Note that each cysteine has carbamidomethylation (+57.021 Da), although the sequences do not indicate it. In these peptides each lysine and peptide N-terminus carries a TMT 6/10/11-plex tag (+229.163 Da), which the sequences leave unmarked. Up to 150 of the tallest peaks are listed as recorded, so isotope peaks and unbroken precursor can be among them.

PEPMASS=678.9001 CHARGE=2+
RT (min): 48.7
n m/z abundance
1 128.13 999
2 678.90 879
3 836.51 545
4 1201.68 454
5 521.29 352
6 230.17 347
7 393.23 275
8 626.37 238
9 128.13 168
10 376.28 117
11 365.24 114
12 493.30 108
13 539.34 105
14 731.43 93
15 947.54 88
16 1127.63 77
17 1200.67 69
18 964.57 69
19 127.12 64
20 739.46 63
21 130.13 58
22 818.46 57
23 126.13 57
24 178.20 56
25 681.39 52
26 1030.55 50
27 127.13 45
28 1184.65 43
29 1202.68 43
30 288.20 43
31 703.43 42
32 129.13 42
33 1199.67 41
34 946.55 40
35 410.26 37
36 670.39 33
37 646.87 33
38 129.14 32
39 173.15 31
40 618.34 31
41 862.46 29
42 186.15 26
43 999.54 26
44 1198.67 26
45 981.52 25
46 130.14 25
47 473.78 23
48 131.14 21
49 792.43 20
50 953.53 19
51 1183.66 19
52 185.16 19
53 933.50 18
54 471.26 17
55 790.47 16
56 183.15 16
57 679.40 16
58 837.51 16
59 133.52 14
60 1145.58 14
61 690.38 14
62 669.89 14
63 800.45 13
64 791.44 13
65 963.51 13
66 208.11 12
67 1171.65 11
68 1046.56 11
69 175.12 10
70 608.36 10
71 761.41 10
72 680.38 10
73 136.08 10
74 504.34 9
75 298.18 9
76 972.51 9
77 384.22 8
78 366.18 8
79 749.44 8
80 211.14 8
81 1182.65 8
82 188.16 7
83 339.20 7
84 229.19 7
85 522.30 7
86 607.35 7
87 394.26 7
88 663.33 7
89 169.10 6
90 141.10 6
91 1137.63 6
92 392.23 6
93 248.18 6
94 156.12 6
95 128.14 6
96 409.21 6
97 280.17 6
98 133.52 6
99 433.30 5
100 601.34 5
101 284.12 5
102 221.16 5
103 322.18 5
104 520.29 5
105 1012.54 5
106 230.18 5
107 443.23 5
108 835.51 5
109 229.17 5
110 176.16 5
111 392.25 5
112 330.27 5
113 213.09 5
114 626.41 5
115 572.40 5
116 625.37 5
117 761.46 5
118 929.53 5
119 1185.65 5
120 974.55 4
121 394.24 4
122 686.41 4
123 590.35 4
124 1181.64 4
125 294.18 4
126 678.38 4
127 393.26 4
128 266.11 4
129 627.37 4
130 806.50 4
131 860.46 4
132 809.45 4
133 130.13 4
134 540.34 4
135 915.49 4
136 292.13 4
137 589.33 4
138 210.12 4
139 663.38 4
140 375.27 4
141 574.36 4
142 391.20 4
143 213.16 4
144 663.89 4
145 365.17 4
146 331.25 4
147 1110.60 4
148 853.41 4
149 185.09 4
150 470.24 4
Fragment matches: 126.13: reporter ion, 127.12: reporter ion, 127.13: reporter ion, 128.13: reporter ion, 128.13: reporter ion, 128.14: reporter ion, 129.13: reporter ion, 129.14: reporter ion, 130.13: reporter ion, 130.13: reporter ion, 130.14: reporter ion, 131.14: reporter ion, 136.08: immonium Y, 183.15: internal-PI-CO, 211.14: internal-PI, 230.17: tag ion, 280.17: internal-PIS-H2O, 298.18: internal-PIS, 339.20: internal-QPI, 365.24: a1, 376.28: y1, 393.23: b1, 394.24: b1 M+1, 473.78: y6-H2O++, 493.30: a2, 521.29: b2, 522.30: b2 M+1, 539.34: y2, 540.34: y2 M+1, 590.35: a3, 608.36: y3-H2O, 618.34: b3, 626.37: y3, 627.37: y3 M+1, 669.89: precursor-H2O++, 670.39: precursor-NH3++, 678.90: precursor++, 679.40: precursor++ M+1, 703.43: a4, 731.43: b4, 739.46: y4, 790.47: a5, 800.45: b5-H2O, 818.46: b5, 836.51: y5, 837.51: y5 M+1, 946.55: y6-H2O, 947.54: y6-NH3, 953.53: a6, 963.51: b6-H2O, 964.57: y6, 981.52: b6
Candidate: YQPISYK
Est. probability: 99%
Mods: only the fixed ones | Share of listed intensity explained: 76% | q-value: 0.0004 | Residues whose order the peaks leave open: none

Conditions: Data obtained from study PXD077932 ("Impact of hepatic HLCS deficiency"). Sample organism: Mus musculus. Experimental condition: run type: fraction series; material: liver; genotype: Hlcs floxed; time: 24 h fasted; tmt mix: eGFP-injected control and iCre-injected Hlcs liver knockout; fraction: 9. The digesting enzyme was trypsin. Spectra were acquired by HCD fragmentation; the instrument was Orbitrap Fusion Lumos.